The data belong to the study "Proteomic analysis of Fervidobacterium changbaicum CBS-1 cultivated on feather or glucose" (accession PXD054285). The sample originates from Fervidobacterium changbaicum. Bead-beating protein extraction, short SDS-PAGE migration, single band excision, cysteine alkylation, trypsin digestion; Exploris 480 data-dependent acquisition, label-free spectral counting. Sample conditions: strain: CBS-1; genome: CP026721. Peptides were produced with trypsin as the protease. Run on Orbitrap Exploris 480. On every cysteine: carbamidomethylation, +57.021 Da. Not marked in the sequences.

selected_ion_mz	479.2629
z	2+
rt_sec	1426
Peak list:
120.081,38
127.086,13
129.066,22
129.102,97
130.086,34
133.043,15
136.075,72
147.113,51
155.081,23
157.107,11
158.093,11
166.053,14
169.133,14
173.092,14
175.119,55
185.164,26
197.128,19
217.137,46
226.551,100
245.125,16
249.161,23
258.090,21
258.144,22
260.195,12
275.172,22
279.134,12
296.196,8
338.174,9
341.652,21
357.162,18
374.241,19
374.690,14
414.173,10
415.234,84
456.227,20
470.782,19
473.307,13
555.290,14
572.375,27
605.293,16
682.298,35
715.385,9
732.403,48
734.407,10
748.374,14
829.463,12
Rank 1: AGPCVVVQK - high
Mods: only the fixed ones; Formula: C41H72N12O12S; Share of listed intensity explained: 40%; Bond coverage: 7 of 8; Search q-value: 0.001; Order not shown by the fragments: A1-G2
Annotation:
129.066: b2
129.102: y1-H2O
130.086: y1-NH3
133.043: imm(C(cam))
147.113: y1
258.144: y2-NH3
275.172: y2
374.241: y3
415.234: y7^2
456.227: PCVV internal
473.307: y4
572.375: y5
715.385: y6-NH3
732.403: y6
829.463: y7